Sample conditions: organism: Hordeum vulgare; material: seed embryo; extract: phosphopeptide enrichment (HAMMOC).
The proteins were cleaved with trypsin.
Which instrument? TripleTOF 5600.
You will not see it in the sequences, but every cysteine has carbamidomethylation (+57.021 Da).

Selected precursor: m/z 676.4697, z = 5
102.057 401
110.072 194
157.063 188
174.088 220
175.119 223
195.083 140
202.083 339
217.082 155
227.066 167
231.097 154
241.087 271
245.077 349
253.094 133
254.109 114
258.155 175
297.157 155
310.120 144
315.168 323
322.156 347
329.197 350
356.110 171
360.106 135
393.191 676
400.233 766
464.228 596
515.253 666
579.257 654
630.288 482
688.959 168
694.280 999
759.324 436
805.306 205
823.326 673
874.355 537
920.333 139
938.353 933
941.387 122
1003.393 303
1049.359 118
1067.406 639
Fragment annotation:
175.119	y1
322.156	y2
393.191	y3
464.228	y4
579.257	y5
694.280	y6
823.326	y7
938.353	y8
1067.406	y9
202.083	b2
315.168	b3
258.155	y2-CH4SO
400.233	y4-CH4SO
630.288	y6-CH4SO
759.324	y7-CH4SO
874.355	y8-CH4SO
1003.393	y9-CH4SO
297.157	b3-H2O
174.088	a2
217.082	int DT
227.066	int ED-H2O
231.097	int TE
245.077	int ED
253.094	int HD
360.106	int DED
110.072	imm(H)
Peptide matches:
- NSIAGHGHDHDHGQDTGGSNSTEEDEDDAAM(+15.99)R, 90%
Modified residues: oxidation on M31
Elemental formula: C129H192N46O60S
Theoretical neutral mass: 3377.3108 Da
Error: +0.4 ppm
Intensity explained: 77%
Cleavages seen: 11 of 31
Precursor neutral mass: 3377.312 Da